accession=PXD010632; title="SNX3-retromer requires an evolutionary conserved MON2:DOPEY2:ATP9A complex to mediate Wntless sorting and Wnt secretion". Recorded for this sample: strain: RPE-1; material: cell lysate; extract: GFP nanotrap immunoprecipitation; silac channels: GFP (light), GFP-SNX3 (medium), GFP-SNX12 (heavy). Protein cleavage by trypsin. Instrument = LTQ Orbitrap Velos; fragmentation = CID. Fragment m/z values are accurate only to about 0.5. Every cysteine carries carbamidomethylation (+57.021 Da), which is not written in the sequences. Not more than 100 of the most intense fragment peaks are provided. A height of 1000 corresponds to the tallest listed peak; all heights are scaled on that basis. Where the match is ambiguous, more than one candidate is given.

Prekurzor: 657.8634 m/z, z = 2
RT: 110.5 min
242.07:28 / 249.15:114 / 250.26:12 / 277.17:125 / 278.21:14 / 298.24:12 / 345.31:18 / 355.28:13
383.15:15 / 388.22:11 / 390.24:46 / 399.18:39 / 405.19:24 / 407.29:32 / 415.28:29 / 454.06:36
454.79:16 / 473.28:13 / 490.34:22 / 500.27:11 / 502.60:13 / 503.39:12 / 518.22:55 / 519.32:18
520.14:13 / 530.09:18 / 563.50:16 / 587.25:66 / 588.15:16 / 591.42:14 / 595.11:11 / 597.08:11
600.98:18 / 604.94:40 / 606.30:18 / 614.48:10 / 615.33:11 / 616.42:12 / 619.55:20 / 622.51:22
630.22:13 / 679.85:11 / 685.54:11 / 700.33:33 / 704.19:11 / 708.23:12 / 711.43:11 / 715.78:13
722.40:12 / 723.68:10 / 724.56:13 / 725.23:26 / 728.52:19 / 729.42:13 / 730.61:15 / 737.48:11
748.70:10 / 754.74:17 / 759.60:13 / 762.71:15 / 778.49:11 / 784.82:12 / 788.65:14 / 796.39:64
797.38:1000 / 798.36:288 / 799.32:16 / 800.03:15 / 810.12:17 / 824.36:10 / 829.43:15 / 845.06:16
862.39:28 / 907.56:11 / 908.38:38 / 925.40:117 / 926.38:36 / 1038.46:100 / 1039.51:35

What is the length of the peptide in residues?
Length: 11 residues.

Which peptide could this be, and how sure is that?
1. YLLQPLGDFSR(+6.02): 0.99

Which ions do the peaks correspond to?
a2 249.15, b2 277.17, b3 390.24, y7(2+) 399.18, y3 415.28, a4 490.34, b4 518.22, b4 M+1 519.32, y5 587.25, y5 M+1 588.15, y6 700.33, y7 797.38, y7 M+1 798.36, y8-NH3 908.38, y8 925.40, y8 M+1 926.38, y9 1038.46, y9 M+1 1039.51

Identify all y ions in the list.
y3, y5, y6, y7, y8 and y9.

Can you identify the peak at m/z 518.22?
Identity of m/z 518.22: b4 - the first 4 residues (YLLQ), charge 1+.